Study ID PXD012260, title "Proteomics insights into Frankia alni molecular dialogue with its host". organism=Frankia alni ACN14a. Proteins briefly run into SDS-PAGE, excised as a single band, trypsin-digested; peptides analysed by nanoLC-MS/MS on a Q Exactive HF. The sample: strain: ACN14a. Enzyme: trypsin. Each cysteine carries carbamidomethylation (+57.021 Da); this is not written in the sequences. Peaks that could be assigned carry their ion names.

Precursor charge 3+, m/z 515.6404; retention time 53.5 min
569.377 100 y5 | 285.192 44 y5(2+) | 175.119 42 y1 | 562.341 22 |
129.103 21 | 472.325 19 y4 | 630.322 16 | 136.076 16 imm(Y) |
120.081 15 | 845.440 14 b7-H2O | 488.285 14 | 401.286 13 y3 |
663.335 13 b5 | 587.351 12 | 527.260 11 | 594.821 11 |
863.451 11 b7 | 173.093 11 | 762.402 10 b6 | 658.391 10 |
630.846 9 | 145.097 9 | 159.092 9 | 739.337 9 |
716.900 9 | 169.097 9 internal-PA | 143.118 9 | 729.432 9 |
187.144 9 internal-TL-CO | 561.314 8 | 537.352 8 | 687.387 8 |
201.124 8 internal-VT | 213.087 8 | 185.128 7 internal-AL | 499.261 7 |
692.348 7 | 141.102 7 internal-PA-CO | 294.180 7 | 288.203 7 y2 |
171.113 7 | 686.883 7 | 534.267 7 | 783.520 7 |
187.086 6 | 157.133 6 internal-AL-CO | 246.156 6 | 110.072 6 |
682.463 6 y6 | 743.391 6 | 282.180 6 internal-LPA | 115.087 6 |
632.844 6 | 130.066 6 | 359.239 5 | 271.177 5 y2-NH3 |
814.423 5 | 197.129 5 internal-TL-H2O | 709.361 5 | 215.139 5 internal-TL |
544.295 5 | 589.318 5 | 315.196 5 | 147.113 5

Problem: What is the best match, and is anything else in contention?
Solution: KYLEEVTLPALLR
Confidence: almost certain

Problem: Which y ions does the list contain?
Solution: y1, y2, y3, y4, y5 and y6.

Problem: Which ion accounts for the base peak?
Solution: m/z 569.377 is y5: the last 5 residues (PALLR), charge 1+.